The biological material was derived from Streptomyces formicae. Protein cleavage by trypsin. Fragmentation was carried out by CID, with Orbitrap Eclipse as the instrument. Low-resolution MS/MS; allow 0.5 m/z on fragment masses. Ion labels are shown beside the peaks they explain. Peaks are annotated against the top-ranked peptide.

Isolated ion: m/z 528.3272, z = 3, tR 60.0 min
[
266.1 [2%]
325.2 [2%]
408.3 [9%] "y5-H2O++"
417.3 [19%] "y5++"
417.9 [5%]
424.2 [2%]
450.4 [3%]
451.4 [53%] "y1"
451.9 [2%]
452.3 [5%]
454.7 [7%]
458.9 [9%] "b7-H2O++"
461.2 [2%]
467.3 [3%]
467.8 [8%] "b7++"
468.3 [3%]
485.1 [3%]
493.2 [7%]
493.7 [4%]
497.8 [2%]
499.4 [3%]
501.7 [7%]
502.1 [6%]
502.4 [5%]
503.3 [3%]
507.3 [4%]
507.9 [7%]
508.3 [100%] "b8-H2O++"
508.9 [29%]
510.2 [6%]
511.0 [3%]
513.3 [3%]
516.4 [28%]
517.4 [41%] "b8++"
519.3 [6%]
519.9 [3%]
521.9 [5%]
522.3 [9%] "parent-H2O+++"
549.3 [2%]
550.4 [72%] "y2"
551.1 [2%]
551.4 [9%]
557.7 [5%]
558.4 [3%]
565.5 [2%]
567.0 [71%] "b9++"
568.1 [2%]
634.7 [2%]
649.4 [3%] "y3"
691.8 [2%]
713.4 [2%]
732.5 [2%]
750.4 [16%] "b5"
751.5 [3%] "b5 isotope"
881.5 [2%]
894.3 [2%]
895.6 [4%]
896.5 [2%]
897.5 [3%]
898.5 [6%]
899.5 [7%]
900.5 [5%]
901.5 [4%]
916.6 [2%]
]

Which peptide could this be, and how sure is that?
(tmtpro)-SITGSPSVVK(tmtpro) (confidence 0.99)